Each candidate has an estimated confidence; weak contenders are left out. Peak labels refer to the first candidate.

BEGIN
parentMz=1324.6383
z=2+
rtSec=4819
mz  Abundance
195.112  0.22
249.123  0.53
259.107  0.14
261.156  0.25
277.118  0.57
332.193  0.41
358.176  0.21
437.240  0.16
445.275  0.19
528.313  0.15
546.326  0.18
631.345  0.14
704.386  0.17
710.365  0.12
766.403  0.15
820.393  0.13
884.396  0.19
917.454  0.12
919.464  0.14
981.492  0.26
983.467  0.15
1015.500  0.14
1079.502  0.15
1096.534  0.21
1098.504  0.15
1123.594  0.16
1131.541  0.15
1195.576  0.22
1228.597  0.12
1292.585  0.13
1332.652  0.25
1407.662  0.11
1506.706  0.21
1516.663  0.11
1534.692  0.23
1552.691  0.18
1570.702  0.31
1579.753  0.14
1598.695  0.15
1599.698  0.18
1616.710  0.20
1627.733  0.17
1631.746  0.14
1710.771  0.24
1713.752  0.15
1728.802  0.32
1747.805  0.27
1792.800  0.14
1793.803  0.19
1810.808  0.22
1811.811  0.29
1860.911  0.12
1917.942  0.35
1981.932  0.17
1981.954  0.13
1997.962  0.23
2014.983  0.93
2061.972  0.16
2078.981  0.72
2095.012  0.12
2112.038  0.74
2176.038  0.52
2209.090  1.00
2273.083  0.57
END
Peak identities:
- a2+, 249.123
- b2-H2O+, 259.107
- y2+, 261.156
- b2+, 277.118
- y3+, 332.193
- b3-H2O+, 358.176
- int. PPIE, 437.240
- y4+, 445.275
- y5-H2O+, 528.313
- y5+, 546.326
- int. PPPPIE, 631.345
- y7+, 704.386
- y9+, 981.492
- y10-NH3+, 1079.502
- y10+, 1096.534
- y11+, 1195.576
- y12+, 1332.652
- y17-CH4SO+, 1917.942
- y17+, 1981.932
- y18-CH4SO+, 2014.983
- y18-NH3+, 2061.972
- y18+, 2078.981
- y19-CH4SO+, 2112.038
- y19+, 2176.038
- y20-CH4SO+, 2209.090
- y20+, 2273.083
Candidate sequences:
- EFVPPPPIEYM(ox)HVDNYGTTIANK (0.99)
Molecular formula: C121H178N28O37S | Calculated monoisotopic mass: 2647.2628 Da | Error: -0.3 ppm | Matched intensity: 59% | Cleavages seen: 14 of 22 | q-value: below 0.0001 | Source protein: Cytosol aminopeptidase domain-containing protein (g.27273, A0A1B6GLC1) | Protein positions: 380-402 | Neutral mass: 2647.262 Da | Residues whose order the peaks leave open: E1-F2, P7-M11, N15-Y16, G17-T18, N22-K23

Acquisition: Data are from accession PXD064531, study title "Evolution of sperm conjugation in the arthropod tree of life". Conditions of this sample: organism: Cuerna striata; material: spermatostyles (pooled from several males); extract: SDS-PAGE gel slice, in-gel tryptic digest; fraction: gel slice 2. Proteolytic enzyme: trypsin. Instrument: Orbitrap Fusion Lumos.